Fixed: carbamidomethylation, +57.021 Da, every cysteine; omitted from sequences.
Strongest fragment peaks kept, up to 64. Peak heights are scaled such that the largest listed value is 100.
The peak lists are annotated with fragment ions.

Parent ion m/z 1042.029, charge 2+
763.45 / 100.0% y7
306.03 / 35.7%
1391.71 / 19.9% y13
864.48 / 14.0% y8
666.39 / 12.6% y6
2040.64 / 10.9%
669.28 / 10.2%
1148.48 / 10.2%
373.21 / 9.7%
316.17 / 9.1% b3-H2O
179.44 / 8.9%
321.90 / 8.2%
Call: FSVSPSSPSSQQTPPPVTPR [60%]
Precursor neutral mass: 2082.043 Da

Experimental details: This sample is of Homo sapiens origin. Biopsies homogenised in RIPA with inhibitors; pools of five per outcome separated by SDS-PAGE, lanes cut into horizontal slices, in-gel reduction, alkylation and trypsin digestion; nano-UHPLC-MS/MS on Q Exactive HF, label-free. The sample: run type: fraction series; material: kidney cortex biopsy, pooled; fraction: gel slice 05. Protein digestion was performed with trypsin. Spectrometer: Q Exactive HF.